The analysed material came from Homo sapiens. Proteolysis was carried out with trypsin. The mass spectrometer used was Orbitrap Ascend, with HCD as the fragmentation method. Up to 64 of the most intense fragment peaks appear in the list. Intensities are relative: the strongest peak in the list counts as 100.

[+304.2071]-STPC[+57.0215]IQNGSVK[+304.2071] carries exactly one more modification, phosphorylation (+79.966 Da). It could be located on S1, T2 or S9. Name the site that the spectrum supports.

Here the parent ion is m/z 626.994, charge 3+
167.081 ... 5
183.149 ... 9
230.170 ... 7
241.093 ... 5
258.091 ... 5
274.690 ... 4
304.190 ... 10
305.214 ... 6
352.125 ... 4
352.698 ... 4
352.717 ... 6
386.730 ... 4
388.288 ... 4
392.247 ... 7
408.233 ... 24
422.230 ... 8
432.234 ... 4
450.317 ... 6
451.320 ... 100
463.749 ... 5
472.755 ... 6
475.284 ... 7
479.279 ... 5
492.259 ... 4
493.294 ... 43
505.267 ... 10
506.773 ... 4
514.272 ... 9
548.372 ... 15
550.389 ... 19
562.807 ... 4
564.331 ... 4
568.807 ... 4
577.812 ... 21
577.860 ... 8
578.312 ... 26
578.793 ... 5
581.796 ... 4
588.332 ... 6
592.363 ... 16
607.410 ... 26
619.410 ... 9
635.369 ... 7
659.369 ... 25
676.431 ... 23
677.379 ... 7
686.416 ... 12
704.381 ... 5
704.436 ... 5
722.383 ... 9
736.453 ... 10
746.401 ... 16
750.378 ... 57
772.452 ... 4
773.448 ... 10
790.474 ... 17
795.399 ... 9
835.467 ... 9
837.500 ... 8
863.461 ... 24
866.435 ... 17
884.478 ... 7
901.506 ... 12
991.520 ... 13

Looking at b(2) at 493.294, b(4) at 750.378 and b(5) at 863.461, the match is with S9, not with T2. ion(s): b(2) at 493.294, b(4) at 750.378 and b(5) at 863.461 | fits: S9 | does not fit: S1. [+304.2071]-STPC[+57.0215]IQNGS[+79.9663]VK[+304.2071], modified at S9.

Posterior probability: 0.99
Ions assigned: 451.320 y(1), 550.389 y(2), 392.247 b(1), 493.294 b(2), 750.378 b(4), 863.461 b(5), 991.520 b(6), 619.410 y(3)-H3PO4, 676.431 y(4)-H3PO4, 790.474 y(5)-H3PO4, 475.284 b(2)-H2O, 722.383 a(4), 835.467 a(5), 258.091 int(PC[+57.0215]), 305.214 whole tag